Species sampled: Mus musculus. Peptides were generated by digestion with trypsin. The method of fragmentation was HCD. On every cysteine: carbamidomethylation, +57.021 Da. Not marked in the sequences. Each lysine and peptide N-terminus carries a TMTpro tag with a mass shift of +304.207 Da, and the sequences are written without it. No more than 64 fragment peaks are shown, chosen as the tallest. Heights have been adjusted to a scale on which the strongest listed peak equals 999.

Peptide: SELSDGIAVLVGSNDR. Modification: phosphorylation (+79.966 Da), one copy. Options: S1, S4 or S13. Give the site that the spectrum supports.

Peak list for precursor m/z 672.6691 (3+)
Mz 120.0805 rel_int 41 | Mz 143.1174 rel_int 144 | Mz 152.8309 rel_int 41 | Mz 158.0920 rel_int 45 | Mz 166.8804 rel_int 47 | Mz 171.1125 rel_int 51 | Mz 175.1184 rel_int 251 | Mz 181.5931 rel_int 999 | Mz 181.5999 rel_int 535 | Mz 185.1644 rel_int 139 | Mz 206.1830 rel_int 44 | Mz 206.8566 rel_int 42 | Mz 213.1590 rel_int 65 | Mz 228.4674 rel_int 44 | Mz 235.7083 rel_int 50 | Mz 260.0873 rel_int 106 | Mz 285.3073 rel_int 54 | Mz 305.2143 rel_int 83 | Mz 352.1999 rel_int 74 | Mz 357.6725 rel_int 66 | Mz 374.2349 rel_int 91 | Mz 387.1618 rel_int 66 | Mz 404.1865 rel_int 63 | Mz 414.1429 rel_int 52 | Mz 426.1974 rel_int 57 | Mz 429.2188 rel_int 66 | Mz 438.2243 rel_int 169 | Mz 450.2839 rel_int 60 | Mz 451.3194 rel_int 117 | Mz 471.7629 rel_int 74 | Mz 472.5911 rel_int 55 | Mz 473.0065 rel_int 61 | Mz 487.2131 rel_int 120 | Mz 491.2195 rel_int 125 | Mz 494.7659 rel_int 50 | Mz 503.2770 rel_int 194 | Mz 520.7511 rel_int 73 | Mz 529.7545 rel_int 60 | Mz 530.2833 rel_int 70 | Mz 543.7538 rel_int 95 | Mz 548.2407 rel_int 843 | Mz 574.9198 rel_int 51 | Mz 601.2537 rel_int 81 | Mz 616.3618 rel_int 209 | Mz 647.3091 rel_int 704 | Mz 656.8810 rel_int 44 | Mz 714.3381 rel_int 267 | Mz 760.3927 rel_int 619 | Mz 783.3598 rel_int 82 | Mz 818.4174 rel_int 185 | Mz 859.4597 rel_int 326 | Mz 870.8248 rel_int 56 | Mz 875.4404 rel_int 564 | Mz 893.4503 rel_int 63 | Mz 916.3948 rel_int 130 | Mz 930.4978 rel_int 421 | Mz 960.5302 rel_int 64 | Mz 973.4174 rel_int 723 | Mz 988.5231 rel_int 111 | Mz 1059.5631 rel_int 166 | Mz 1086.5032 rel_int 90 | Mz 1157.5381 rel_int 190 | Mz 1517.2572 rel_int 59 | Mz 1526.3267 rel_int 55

S[+79.9663]ELSDGIAVLVGSNDR, with S1 as the site. Evidence: b2 at 601.2537 and b3 at 714.3381. Fits S1. Does not fit S4. When tested against y5 at 548.2407, y6 at 647.3091 and b6 at 973.4174, the placement at S1 holds and the placement at S13 does not.

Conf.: 0.99
Assigned peaks: GI-CO internal 143.1174, y1-NH3 158.0920, GI internal 171.1125, y1 175.1184, VL-CO internal 185.1644, VL internal 213.1590, SDG internal 260.0873, tag ion 305.2143, y3-NH3 387.1618, y3 404.1865, y4 491.2195, b2-H3PO4 503.2770, y5 548.2407, b2 601.2537, b3-H3PO4 616.3618, y6 647.3091, b3 714.3381, y7 760.3927, b4-H2O 783.3598, b5-H3PO4 818.4174, y8 859.4597, b6-H3PO4 875.4404, b5 916.3948, y9 930.4978, b6 973.4174, b7-H3PO4 988.5231, b8-H3PO4 1059.5631, b7 1086.5032, b8 1157.5381